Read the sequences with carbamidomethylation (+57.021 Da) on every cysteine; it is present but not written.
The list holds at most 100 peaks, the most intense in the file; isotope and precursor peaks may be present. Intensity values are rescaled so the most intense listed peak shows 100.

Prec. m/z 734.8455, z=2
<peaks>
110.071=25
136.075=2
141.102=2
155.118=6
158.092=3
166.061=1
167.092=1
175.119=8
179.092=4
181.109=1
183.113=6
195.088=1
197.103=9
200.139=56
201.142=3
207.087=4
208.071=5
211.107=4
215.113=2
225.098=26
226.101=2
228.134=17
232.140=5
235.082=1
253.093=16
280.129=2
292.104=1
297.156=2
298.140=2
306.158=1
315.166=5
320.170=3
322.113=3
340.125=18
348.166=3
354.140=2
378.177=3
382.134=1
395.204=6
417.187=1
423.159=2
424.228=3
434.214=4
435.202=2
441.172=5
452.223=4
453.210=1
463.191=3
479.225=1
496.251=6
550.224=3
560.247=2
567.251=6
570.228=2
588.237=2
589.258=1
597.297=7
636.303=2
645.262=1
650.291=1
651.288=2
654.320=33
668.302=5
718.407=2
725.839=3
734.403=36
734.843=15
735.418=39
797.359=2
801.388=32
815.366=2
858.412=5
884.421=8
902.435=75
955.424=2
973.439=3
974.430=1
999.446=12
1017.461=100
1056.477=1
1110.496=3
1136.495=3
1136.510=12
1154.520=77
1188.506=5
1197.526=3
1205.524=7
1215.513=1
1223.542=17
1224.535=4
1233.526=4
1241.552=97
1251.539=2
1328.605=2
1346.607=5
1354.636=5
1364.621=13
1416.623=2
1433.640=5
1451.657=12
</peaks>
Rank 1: NISHDTFGTTYGR
Confidence: 99%
Mods: none; Formula: C63H93N19O22; Monoisotopic mass: 1467.6743 Da; Mass error: +1.5 ppm; Explained intensity: 79%; Observed mass: 1467.676 Da; Residues the ladder does not order: none
Labelled peaks: 1017.461 = y9; 1241.552 = y11; 1154.520 = y10; 902.435 = y8; 200.139 = a2; 654.320 = y6; 801.388 = y7; 225.098 = internal SH; 110.071 = immonium H; 340.125 = internal SHD; 228.134 = b2; 1223.542 = y11-H2O; 253.093 = internal HD; 734.843 = prec++; 1136.510 = y10-H2O; 999.446 = y9-H2O; 197.103 = internal SH-CO; 175.119 = y1; 884.421 = y8-H2O; 597.297 = y5; 496.251 = y4; 567.251 = b5; 395.204 = y3; 668.302 = b6; 441.172 = internal SHDT; 315.166 = b3; 1354.636 = y12; 232.140 = y2; 207.087 = internal SH-H2O; 434.214 = b4-H2O; 1224.535 = y11-H2O isotope; 211.107 = b2-NH3; 452.223 = b4; 201.142 = a2 isotope; 322.113 = internal SHD-H2O; 550.224 = b5-NH3; 973.439 = b9; 424.228 = a4; 378.177 = y3-NH3; 725.839 = prec-H2O++; 158.092 = y1-NH3; 297.156 = b3-H2O; 136.075 = immonium Y; 215.113 = y2-NH3; 354.140 = internal HDT; 636.303 = y6-H2O; 955.424 = b9-H2O; 298.140 = b3-NH3; 226.101 = internal SH isotope; 797.359 = b7-H2O; 435.202 = b4-NH3; 815.366 = b7; 453.210 = internal ISHD; 1056.477 = b10-H2O; 650.291 = b6-H2O; 479.225 = y4-NH3

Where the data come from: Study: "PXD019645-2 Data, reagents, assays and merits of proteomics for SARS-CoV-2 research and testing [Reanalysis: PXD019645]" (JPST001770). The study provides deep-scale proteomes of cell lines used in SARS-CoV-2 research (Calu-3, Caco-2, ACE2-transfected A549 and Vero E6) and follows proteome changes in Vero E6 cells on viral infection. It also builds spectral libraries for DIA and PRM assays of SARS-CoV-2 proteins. Digested with trypsin. Instrument for these spectra: Orbitrap Fusion Lumos.